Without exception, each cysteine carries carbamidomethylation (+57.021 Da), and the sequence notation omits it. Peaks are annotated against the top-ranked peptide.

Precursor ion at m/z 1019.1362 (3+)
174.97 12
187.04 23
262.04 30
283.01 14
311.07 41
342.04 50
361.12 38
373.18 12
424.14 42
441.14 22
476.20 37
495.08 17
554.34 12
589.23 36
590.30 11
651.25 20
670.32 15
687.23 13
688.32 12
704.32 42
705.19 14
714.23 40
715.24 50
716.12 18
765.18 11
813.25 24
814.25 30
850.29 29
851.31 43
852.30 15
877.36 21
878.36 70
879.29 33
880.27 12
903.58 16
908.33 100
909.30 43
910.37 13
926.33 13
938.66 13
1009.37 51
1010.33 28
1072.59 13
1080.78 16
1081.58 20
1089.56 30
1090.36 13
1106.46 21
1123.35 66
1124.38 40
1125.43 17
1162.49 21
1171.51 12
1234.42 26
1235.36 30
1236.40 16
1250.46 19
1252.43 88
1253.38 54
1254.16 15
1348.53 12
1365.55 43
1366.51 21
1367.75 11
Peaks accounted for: 908.33 = y8; 1252.43 = y11 or y22^2+; 878.36 = b7; 1123.35 = y10; 1009.37 = y9; 715.24 = b6; 909.30 = y8 iso1; 851.31 = y7; 1365.55 = y12; 424.14 = b3; 704.32 = y6; 311.07 = b2; 1124.38 = y10 iso1; 361.12 = y3; 476.20 = y4; 589.23 = y5; 879.29 = b7 iso1; 1089.56 = y20^2+; 262.04 = y2; 1235.36 = y11-NH3; 850.29 = a7; 1010.33 = y9 iso1; 1234.42 = b22^2+ or y11-H2O; 1106.46 = y10-NH3; 1366.51 = y12 iso1; 1250.46 = b11; 716.12 = b6 iso1; 495.08 = b4; 903.58 = y16^2+; 1236.40 = y11-NH3 iso1; 852.30 = y7 iso1; 283.01 = a2; 705.19 = y6 iso1; 687.23 = y6-NH3 or a6; 174.97 = y1; 1348.53 = y12-NH3 or b24^2+; 1171.51 = y21^2+; 590.30 = y5 iso1
Match: M[+15.9949]YLAGYYPTSSPEDVIENTGFDIDVSR (very high)
PTMs: oxidation on M1; Chemical formula: C135H199N31O48S; Calculated mass: 3054.3804 Da; Matched intensity: 71%; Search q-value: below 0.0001; Protein match: Glutaconate CoA-transferase subunit B (gctB, D6GTN2); Residues: 207-233

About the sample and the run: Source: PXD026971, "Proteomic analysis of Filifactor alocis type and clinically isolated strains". Sample organism: Filifactor alocis. Sample conditions: material: cells; medium: fastidious anaerobe agar; time: 3 days; extract: tryptic digest (PreOmics iST). The sample was digested using trypsin. Precursors were fragmented using HCD; instrument: Orbitrap Fusion. Fragment tolerance: 0.5 m/z.